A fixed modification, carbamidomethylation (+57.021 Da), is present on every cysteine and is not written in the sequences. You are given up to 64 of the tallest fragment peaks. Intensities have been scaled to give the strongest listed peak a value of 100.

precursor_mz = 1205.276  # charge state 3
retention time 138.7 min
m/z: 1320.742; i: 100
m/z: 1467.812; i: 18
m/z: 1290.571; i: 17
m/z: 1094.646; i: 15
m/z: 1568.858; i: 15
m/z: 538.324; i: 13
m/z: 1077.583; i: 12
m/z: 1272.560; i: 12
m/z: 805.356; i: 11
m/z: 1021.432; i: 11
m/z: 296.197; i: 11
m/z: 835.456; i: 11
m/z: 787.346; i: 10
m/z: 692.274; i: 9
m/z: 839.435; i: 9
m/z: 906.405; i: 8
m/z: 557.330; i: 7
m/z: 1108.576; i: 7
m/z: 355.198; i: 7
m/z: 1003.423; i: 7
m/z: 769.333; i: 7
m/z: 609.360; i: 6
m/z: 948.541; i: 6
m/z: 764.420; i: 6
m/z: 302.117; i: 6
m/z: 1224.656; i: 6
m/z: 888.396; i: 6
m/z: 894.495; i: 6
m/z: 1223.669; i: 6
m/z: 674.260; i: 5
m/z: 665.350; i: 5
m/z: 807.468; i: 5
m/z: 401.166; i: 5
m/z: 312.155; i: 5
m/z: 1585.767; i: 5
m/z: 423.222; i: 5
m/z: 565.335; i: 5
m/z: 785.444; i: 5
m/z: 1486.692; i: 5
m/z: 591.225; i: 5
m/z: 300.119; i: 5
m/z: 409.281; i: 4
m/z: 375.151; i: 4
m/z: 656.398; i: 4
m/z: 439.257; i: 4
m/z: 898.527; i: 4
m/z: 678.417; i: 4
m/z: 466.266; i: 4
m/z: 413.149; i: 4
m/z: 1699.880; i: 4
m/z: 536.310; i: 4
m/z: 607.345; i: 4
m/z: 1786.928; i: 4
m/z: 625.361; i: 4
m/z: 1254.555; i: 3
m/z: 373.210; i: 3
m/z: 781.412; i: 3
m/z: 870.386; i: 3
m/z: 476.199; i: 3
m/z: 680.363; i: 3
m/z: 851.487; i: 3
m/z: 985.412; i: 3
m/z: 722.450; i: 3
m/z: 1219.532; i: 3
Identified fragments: 373.210 [y3+] | 557.330 [y5+] | 656.398 [y6+] | 785.444 [y7+] | 898.527 [y8+] | 1094.646 [y10+] | 1320.742 [y12+] | 1467.812 [y13+] | 1568.858 [y14+] | 1786.928 [y16+] | 476.199 [b5+] | 591.225 [b6+] | 692.274 [b7+] | 805.356 [b8+] | 906.405 [b9+] | 1021.432 [b10+] | 1219.532 [b12+] | 1290.571 [b13+] | 1486.692 [b15+] | 1585.767 [b16+] | 355.198 [y3-H2O+] | 300.119 [b3-H2O+] | 401.166 [b4-H2O+] | 674.260 [b7-H2O+] | 787.346 [b8-H2O+] | 888.396 [b9-H2O+] | 1003.423 [b10-H2O+] | 1272.560 [b13-H2O+] | 296.197 [int(PVV)] | 375.151 [int(TTGD)] | 409.281 [int(PVVL)] | 423.222 [int(PEPV)] | 439.257 [int(EPVI)] | 466.266 [int(PTAPV)] | 536.310 [int(PEPVI)] | 538.324 [int(PVVLE)] | 565.335 [int(PTAPVV)] | 609.360 [int(PVIEVA)] | 665.350 [int(PEPVIE)]
Top candidate: DTTTGDTLTDPTAPVVLESMTFPEPVIEVAIEPK
Conf.: 99%
Monoisotopic mass: 3612.8008 Da
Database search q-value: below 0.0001
Order taken from the database: D1-G5, P11-T12, P14-V15, L17-E18, S19-M20, P23-E24, P25-V26, A30-I31, E32-K34

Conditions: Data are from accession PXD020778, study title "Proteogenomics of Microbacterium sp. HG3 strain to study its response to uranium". The sample material stems from Microbacterium sp. Sample conditions: strain: HG3. The sample was digested using trypsin. The data come from Q Exactive HF.